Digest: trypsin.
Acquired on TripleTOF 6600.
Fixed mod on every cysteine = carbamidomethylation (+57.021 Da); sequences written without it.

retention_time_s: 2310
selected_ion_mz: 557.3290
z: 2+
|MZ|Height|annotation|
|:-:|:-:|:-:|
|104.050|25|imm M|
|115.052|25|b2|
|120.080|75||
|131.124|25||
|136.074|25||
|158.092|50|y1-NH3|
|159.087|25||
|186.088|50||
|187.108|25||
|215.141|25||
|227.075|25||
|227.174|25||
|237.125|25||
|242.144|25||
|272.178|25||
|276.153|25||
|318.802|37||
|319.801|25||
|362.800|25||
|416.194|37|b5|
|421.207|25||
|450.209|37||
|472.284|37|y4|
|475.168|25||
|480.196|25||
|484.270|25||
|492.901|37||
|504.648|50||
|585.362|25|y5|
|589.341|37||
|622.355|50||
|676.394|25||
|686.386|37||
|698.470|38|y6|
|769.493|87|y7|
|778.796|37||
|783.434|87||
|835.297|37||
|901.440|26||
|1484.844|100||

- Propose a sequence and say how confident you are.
  GGMVALLSLPR, probability 0.99

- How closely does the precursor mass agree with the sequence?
  The calculated m/z equals 557.3261; accordingly, the error equals +5.2 ppm.

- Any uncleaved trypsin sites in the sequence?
  Zero missed sites.

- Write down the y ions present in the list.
  y4, y5, y6 and y7.

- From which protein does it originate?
  HECT-type E3 ubiquitin transferase (CEY00_Acc21578, A0A2R6PRE5), residues 1627 to 1637.